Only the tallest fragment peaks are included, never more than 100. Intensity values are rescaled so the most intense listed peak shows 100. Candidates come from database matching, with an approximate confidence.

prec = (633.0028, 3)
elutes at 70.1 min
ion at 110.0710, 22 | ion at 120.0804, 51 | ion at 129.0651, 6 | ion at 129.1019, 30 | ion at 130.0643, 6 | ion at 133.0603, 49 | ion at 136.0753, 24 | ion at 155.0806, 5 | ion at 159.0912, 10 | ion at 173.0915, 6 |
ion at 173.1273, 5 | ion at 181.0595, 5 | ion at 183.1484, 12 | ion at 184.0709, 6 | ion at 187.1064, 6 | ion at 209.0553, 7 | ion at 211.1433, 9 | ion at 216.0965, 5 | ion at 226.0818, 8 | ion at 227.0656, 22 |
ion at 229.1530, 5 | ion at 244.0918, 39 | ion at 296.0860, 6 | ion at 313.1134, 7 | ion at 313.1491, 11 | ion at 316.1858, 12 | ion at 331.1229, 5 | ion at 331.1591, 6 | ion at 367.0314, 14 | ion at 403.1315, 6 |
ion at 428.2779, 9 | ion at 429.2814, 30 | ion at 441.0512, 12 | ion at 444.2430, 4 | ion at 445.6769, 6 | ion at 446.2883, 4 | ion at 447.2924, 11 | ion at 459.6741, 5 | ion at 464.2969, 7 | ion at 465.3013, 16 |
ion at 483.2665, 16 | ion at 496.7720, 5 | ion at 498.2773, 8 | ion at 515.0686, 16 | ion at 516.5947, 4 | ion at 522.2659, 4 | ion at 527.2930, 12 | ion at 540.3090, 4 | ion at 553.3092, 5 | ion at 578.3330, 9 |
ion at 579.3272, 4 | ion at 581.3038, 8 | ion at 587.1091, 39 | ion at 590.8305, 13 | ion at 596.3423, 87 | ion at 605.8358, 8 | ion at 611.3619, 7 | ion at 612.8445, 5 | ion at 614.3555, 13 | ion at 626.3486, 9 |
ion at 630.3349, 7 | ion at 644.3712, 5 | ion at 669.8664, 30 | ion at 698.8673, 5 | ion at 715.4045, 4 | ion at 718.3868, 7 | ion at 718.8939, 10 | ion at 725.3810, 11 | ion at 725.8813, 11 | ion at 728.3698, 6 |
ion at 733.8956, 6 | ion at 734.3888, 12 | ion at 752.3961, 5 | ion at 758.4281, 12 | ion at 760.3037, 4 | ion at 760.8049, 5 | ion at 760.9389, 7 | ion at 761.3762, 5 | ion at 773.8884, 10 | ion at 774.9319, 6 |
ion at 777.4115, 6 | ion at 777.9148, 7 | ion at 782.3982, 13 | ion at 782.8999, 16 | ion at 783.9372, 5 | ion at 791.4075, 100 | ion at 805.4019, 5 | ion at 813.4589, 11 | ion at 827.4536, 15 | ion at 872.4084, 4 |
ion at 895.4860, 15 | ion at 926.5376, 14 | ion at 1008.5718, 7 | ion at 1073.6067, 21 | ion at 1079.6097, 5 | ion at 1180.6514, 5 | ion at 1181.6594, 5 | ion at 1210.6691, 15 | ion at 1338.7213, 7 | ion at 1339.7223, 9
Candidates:
* DQSATALHFLGRVANPLS: very high, 99%
Chemical formula: C83H133N25O26; Calculated mass: 1895.9854 Da; Error: +0.6 ppm; Intensity explained: 35%; Bonds covered: 9 of 17; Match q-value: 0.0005; Protein match: Angiotensinogen (AGT, P01019); Protein positions: 457-474; Species: Homo sapiens; Neutral mass: 1895.987 Da
What each peak is: imm(H) at 110.0710; imm(F) at 120.0804; a2 at 216.0965; b2-H2O at 226.0818; b2-NH3 at 227.0656; b2 at 244.0918; b3-H2O at 313.1134; y3 at 316.1858; b3 at 331.1229; internal-SATA at 331.1591; y11(2+) at 605.8358; b13(2+) at 698.8673; b14-H2O(2+) at 725.3810; b14-H2O(2+) iso1 at 725.8813; b14(2+) at 734.3888; y15-H2O(2+) at 774.9319; b15-H2O(2+) at 782.3982; b15-NH3(2+) at 782.8999; y15(2+) at 783.9372; b15(2+) at 791.4075; y8 at 813.4589; y16(2+) at 827.4536; y9 at 926.5376; y10 at 1073.6067; y11 at 1210.6691

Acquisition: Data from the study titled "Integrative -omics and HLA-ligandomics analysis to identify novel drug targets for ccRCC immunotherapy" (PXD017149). Derived from Homo sapiens. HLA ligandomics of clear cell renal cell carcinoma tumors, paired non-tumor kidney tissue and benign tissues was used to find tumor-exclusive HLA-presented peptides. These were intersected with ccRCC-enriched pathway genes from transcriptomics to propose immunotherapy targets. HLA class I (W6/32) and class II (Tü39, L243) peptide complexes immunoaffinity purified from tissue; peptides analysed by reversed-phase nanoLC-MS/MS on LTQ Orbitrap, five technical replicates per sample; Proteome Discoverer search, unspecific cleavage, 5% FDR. Recorded for this sample: material: tumor tissue; clinical group: clear cell renal cell carcinoma; extract: HLA class II peptides (Tü39 and L243 immunoprecipitation). The peptides went into the measurement without being digested by a protease. Which instrument and fragmentation? LTQ Orbitrap and HCD.